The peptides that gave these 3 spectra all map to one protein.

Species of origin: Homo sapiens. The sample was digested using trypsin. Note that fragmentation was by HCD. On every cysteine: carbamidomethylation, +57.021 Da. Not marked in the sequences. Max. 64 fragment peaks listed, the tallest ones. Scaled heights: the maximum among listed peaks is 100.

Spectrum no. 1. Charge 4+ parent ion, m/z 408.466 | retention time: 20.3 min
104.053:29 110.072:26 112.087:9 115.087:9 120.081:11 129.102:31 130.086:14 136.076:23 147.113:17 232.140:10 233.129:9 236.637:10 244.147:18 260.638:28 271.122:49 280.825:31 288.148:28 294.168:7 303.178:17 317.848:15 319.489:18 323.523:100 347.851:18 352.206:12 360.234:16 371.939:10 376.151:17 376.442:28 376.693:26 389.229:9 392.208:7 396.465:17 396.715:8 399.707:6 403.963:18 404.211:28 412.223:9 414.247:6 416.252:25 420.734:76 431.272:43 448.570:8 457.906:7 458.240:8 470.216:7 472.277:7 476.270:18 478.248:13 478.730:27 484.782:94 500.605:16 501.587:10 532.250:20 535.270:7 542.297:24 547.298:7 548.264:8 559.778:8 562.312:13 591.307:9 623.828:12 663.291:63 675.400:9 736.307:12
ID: MRPYN[Deamidated]HRLMAGRK
Match confidence: near certain
Peaks accounted for:
147.113  y1 +K
360.234  y3 +GR
431.272  y4 +A
562.312  y5 +M
675.400  y6 +L
416.252  y7++ +R
484.782  y8++ +H
323.523  y8+++
542.297  y9++ +N[Deamidated]
623.828  y10++ +Y
448.570  y11+++ +P
500.605  y12+++ +R
288.148  b2 +MR
548.264  b4 +PY
663.291  b5 +N[Deamidated]
478.730  b7++ +HR
319.489  b7+++
535.270  b8++ +L
129.102  y1-H2O
130.086  y1-NH3
414.247  y4-NH3
476.270  y8-NH3++
271.122  b2-NH3
470.216  b7-NH3++
403.963  parent-H2O++++
404.211  parent-NH3++++
294.168  internal-HR
376.151  internal-PYN[Deamidated]
532.250  internal-RPYN[Deamidated]
104.053  imm(M)
110.072  imm(H)
112.087  imm(R-NH3)
136.076  imm(Y)

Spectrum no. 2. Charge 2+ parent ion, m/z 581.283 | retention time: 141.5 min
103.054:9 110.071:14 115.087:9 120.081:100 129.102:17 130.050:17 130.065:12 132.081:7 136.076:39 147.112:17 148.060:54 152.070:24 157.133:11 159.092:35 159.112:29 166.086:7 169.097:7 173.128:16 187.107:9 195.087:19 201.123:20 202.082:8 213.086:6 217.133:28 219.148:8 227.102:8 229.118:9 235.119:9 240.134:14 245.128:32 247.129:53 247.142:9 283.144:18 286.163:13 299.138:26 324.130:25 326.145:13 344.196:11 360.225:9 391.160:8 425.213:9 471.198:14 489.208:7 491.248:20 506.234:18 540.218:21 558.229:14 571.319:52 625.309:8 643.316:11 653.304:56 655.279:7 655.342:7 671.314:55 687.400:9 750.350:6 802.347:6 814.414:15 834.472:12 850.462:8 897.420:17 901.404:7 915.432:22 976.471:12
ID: GHEFSIPFVE
Match confidence: near certain
Peaks accounted for:
148.060  y1 +E
247.129  y2 +V
491.248  y4 +PF
195.087  b2 +GH
324.130  b3 +E
471.198  b4 +F
558.229  b5 +S
671.314  b6 +I
915.432  b8 +PF
130.050  y1-H2O
229.118  y2-H2O
540.218  b5-H2O
653.304  b6-H2O
750.350  b7-H2O
897.420  b8-H2O
643.316  a6
173.128  internal-SI-CO
201.123  internal-SI
217.133  internal-PF-CO
219.148  internal-FV-CO
245.128  internal-PF
247.142  internal-FV
344.196  internal-PFV
110.071  imm(H)
120.081  imm(F)

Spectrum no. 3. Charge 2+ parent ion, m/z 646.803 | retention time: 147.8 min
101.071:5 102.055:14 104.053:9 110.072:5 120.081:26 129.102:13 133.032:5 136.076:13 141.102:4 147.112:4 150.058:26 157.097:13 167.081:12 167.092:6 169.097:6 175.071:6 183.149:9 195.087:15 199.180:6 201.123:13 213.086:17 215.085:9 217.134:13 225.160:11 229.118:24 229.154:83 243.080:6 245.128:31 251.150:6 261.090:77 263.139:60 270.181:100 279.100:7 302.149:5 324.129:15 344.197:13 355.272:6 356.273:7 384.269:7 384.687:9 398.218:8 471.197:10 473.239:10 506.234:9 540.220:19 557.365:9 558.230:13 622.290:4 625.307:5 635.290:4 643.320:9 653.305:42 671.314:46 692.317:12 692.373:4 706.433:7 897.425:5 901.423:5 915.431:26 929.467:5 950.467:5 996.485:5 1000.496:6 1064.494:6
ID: GHEFSIPFVEM
Match confidence: near certain
Peaks accounted for:
150.058  y1 +M
279.100  y2 +E
622.290  y5 +PFV
195.087  b2 +GH
324.129  b3 +E
471.197  b4 +F
558.230  b5 +S
671.314  b6 +I
384.687  b7++ +P
915.431  b8 +F
261.090  y2-H2O
540.220  b5-H2O
653.305  b6-H2O
897.425  b8-H2O
996.485  b9-H2O
167.092  a2
643.320  a6
344.197  internal-PFV
473.239  internal-PFVE
102.055  imm(E)
104.053  imm(M)
110.072  imm(H)
120.081  imm(F)

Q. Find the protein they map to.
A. Tenascin-R (TNR, Q92752).

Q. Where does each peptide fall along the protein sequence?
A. GHEFSIPFVE (1328-1337), GHEFSIPFVEM (1328-1338), MRPYNHRLMAGRK (1340-1352).

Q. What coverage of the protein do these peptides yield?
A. The covered part amounts to 24 of 1358 residues (2%).